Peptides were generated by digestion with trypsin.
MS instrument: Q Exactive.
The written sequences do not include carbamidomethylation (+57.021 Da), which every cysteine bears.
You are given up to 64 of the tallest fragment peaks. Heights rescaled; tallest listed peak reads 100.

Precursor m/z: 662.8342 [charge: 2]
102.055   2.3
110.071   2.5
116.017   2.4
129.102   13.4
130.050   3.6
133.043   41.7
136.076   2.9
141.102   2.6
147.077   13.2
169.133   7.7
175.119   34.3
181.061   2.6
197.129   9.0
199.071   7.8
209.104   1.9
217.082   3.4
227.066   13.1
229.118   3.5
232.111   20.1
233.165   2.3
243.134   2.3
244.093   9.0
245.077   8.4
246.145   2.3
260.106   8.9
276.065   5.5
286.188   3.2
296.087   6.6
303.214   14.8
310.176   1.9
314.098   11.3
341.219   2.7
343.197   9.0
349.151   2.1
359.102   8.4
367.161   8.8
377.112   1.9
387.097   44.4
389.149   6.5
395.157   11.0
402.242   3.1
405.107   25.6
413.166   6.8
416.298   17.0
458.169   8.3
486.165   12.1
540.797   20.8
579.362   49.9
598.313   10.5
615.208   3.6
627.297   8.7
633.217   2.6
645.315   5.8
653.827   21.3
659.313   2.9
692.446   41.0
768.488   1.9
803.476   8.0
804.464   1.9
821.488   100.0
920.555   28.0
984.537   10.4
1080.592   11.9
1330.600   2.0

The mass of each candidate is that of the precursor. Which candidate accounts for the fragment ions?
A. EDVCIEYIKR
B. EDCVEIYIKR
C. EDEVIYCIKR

Option B: EDCVEIYIKR.

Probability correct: 99%
Peak assignments: 821.49 -> y6, 579.36 -> y4, 387.10 -> b3-H2O, 133.04 -> Imm-C(cam), 692.45 -> y5, 175.12 -> y1, 920.56 -> y7, 405.11 -> b3, 653.83 -> prec-H2O++, 540.80 -> y8++, 232.11 -> int(CV-CO), 416.30 -> y3, 303.21 -> y2, 227.07 -> b2-H2O, 486.17 -> b4-H2O, 1080.59 -> y8, 598.31 -> y9++, 260.11 -> int(CV), 245.08 -> b2, 803.48 -> y6-H2O, 389.15 -> int(CVE), 276.07 -> int(DC), 615.21 -> b5-H2O, 229.12 -> int(VE), 217.08 -> a2, 286.19 -> y2-NH3, 402.24 -> y6-H2O++, 136.08 -> Imm-Y, 633.22 -> b5, 102.06 -> a1, 243.13 -> int(EI), 804.46 -> y6-NH3, 377.11 -> a3